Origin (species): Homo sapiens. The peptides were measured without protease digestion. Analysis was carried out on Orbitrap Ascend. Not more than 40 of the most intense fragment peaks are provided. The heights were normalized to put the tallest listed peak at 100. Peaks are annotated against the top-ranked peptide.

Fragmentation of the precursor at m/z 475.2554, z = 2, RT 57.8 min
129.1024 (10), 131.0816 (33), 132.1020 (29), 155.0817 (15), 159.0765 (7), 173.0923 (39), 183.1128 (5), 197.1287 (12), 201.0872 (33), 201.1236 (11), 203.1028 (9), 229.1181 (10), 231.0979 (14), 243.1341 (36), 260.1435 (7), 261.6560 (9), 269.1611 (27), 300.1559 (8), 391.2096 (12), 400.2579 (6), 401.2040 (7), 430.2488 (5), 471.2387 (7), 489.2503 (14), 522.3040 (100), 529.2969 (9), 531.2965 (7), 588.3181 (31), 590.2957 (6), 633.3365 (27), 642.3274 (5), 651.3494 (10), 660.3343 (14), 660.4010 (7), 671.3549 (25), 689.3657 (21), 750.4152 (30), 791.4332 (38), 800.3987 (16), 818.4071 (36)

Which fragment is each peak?
y1 +L at 132.1020 | y7 at 791.4332 | b2 +SA at 159.0765 | b5 +MKA at 489.2503 | b6 +V at 588.3181 | b7 +T at 689.3657 | b8 +E at 818.4071 | y2-H2O at 243.1341 | b5-H2O at 471.2387 | b7-H2O at 671.3549 | b8-H2O at 800.3987 | a2 at 131.0816 | internal KAVT at 400.2579 | internal AVTE at 401.2040 | internal MKAV at 430.2488

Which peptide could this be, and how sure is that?
* SAMKAVTEL - 0.99
Probably mixed in: AEVEPGVHL/2 at m/z 475.75, with b2 at 201.0872 | y2 at 269.1611 | b3 at 300.1559 | y5 at 522.3040 | y6 at 651.3494 | y7 at 750.4152